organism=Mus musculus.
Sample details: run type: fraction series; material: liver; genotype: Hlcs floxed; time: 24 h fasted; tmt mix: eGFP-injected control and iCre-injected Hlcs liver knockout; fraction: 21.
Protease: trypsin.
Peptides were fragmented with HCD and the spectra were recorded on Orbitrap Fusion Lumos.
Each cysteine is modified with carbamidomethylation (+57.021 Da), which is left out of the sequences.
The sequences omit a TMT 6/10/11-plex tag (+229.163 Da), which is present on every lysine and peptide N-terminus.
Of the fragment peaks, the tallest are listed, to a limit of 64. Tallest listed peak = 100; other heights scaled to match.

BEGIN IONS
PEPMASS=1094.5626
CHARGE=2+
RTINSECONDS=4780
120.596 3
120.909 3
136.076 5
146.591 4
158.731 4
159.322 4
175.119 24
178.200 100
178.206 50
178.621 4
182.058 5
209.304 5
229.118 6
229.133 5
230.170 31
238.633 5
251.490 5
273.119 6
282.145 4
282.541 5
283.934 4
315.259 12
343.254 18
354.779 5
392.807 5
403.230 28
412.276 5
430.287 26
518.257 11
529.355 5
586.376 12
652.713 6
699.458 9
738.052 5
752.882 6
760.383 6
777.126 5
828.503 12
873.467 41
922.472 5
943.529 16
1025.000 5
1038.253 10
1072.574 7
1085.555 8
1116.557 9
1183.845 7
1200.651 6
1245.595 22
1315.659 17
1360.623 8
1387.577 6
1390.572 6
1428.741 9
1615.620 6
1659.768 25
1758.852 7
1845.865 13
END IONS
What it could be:
#1 LSVGLEDEQDLLEDLDR | 0.99
Modifications: only the fixed ones | Molecular formula: C90[13C]4H155N22[15N]O36 | Calculated monoisotopic mass: 2187.1110 Da | Explained intensity: 57% | Bonds covered: 13 of 16 | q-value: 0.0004 | Protein match: Cystathionine gamma-lyase (Cth, Q8VCN5) | Species: Mus musculus | Order not shown by the fragments: Q9-D10, L12-E13, L15-D16
Peaks accounted for: 175.119 y1 | 229.118 internal DL | 230.170 intact tag | 273.119 y2-NH3 | 315.259 a1 | 343.254 b1 | 403.230 y3 | 412.276 b2-H2O | 430.287 b2 | 518.257 y4 | 529.355 b3 | 586.376 b4 | 699.458 b5 | 760.383 y6 | 828.503 b6 | 873.467 y7 | 943.529 b7 | 1072.574 b8 | 1085.555 precursor-H2O²⁺ | 1116.557 y9 | 1245.595 y10 | 1315.659 b10 | 1360.623 y11 | 1428.741 b11 | 1659.768 y14 | 1758.852 y15 | 1845.865 y16